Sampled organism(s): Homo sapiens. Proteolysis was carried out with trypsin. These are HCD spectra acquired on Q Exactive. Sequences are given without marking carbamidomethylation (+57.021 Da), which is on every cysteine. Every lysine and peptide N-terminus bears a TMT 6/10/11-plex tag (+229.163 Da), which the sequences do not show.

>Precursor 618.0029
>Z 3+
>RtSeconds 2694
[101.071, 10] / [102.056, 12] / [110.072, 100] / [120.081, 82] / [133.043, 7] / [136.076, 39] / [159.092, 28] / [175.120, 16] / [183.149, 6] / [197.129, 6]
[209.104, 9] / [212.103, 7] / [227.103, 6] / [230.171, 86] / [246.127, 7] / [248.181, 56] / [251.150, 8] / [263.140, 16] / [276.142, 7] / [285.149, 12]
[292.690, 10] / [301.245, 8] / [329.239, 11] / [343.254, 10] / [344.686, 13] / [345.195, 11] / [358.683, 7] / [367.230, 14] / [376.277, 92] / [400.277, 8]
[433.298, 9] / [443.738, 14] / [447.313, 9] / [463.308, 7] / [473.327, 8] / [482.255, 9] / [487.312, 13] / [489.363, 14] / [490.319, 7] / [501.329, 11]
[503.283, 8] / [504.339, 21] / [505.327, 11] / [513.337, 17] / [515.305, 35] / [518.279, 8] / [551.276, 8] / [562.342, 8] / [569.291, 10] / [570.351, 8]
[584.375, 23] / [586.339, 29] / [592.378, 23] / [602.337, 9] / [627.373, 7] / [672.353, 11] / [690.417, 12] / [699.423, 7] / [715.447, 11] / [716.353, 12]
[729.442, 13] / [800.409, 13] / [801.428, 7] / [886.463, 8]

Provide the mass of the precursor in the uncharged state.
Taking the proton mass 1.00728 off the m/z and then multiplying by 3 gives 1850.987 Da.

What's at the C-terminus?
Lysine, K.

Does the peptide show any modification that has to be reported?
The answer is no.

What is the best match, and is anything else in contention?
1. DHSFLGFEWQK (confidence 0.99)

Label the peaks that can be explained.
101.07: imm(Q)
102.06: imm(E)
110.07: imm(H)
120.08: imm(F)
159.09: imm(W)
230.17: tag ion
276.14: b3-H2O(2+)
285.15: b3(2+)
345.20: b1
358.68: b4(2+)
376.28: y1
443.74: b6(2+)
482.26: b2
487.31: y2-NH3
504.34: y2
551.28: b3-H2O
569.29: b3
690.42: y3
716.35: b4
886.46: b6

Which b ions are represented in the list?
b1, b2, b3, b4 and b6.

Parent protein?
Src kinase-associated phosphoprotein 2 (SKAP2, O75563), residues 129 to 139.

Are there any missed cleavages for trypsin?
It has none.

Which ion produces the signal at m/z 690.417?
The signal at m/z 690.417 is annotated y3: the last 3 residues (WQK), charge 1+.